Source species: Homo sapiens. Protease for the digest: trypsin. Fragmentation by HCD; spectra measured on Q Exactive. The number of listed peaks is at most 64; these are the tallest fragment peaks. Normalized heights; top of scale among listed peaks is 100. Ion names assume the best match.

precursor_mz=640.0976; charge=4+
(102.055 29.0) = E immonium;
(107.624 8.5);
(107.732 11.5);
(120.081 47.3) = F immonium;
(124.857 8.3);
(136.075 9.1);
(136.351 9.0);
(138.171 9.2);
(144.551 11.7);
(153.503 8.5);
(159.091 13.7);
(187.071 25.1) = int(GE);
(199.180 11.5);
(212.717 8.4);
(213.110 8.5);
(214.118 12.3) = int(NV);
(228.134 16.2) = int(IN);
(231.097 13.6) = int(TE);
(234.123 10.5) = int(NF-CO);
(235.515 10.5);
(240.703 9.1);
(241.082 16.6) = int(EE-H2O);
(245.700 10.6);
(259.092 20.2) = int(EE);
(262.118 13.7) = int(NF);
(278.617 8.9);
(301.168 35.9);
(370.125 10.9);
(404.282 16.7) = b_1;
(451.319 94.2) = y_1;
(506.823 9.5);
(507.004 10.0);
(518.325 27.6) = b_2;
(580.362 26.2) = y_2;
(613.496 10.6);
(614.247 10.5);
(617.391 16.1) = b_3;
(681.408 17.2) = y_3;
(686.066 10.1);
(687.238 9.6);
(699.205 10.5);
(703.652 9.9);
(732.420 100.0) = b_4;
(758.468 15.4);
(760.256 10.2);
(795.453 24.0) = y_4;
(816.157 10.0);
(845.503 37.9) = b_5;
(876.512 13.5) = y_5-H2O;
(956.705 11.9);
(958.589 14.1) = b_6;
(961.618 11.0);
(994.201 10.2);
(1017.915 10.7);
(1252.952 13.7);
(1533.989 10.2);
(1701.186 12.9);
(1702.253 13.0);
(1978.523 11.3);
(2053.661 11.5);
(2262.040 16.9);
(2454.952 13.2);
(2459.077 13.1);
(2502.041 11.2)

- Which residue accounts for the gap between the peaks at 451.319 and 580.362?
  A gap of 129.043 fits glutamate (E), residue mass 129.043.

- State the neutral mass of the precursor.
  First m/z − 1.00728, then × 4: 2556.361 Da.

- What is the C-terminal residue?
  Lysine, i.e. K.

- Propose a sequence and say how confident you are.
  {"(+304.21)-VNVDIINFGEEEVNTEK(+304.21)": "99%"}

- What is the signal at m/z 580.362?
  Ion: y_2. m/z: 580.362. Corresponds to the last 2 residues (EK), charge 1+.

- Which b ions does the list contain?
  b1, b2, b3, b4, b5 and b6.

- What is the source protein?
  Putative PIP5K1A and PSMD4-like protein (PIPSL, A2A3N6), residues 621 to 637 (shared; other genes: 1).